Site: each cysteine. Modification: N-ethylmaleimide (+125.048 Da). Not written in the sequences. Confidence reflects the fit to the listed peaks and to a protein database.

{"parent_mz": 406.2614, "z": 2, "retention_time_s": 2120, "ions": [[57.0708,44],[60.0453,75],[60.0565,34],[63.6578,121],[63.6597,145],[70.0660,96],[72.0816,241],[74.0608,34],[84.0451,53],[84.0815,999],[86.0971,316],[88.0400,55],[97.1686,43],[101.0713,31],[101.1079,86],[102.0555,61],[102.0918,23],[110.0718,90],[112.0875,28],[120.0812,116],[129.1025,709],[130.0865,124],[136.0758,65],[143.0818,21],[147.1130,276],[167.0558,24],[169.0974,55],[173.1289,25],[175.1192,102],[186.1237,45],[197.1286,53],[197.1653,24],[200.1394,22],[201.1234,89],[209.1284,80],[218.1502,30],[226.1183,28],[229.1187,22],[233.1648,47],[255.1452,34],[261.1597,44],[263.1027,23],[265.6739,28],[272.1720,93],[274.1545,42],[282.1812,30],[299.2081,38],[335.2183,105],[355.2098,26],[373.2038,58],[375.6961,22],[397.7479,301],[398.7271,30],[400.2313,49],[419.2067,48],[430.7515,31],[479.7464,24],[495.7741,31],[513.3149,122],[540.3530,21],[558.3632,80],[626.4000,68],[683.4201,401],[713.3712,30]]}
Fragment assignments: 175.1192 = y_1+ +R | 272.1720 = y_2+ +P | 400.2313 = y_3+ +Q | 513.3149 = y_4+ +L | 626.4000 = y_5+ +I | 683.4201 = y_6+ +G | 186.1237 = b_2+ +KG | 299.2081 = b_3+ +I | 540.3530 = b_5+ +LQ | 255.1452 = y_2-NH3+ | 169.0974 = b_2-NH3+ | 282.1812 = b_3-NH3+ | 101.1079 = a_1+ | 397.7479 = parent-NH3++ | 70.0660 = immonium P | 84.0451 = immonium Q-NH3 | 84.0815 = immonium K-NH3 | 86.0971 = immonium L/I | 101.0713 = immonium Q | 112.0875 = immonium R-NH3
Candidate: KGILQPR - almost certain, 99%
Molecular formula: C36H66N12O9; Bonds covered: 6 of 6; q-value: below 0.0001; Source protein: Multifunctional protein r (r, P05990); Protein positions: 1072-1078; Measured neutral mass: 810.508 Da

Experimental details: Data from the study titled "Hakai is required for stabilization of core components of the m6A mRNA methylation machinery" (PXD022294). The biological source of the sample is Drosophila melanogaster. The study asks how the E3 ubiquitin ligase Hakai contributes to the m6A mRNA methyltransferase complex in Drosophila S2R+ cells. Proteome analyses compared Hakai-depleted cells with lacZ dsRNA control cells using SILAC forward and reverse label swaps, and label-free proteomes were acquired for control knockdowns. Sample details: strain: S2R+; material: cells; genotype: control knockdown (lacZ dsRNA). Proteins were cut into peptides with trypsin. MS/MS on Q Exactive Plus, fragmentation by HCD.